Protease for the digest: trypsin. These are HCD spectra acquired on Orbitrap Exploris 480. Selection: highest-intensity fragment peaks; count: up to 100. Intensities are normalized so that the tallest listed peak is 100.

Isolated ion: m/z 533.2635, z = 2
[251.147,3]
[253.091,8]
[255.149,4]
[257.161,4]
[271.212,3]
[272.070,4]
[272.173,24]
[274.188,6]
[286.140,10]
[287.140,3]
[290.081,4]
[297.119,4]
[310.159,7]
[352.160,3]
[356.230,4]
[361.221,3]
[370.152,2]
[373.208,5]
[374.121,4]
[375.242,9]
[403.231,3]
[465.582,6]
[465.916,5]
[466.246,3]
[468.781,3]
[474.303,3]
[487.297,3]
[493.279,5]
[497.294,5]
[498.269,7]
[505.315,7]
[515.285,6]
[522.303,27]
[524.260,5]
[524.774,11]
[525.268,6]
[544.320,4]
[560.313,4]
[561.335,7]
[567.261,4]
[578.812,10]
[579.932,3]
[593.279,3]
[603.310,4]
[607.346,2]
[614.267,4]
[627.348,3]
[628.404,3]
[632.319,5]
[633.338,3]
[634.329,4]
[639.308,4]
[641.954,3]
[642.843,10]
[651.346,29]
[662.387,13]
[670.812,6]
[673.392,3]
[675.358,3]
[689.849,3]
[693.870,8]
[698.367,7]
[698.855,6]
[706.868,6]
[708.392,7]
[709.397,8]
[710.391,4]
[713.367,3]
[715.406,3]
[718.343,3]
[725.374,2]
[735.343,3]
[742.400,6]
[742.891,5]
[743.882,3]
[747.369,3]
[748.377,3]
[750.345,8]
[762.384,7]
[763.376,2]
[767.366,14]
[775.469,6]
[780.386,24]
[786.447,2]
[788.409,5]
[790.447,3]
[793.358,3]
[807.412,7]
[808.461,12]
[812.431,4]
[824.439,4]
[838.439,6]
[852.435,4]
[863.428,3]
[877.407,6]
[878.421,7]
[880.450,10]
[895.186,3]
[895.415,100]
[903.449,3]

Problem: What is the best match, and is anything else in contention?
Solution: GIDEEFTVR (confident, 99%)

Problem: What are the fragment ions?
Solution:
* 257.161 = y2-NH3
* 274.188 = y2
* 286.140 = b3
* 374.121 = DEE internal
* 522.303 = y4
* 524.260 = parent-H2O++
* 633.338 = y5-H2O
* 651.346 = y5
* 762.384 = y6-H2O
* 780.386 = y6
* 877.407 = y7-H2O
* 895.415 = y7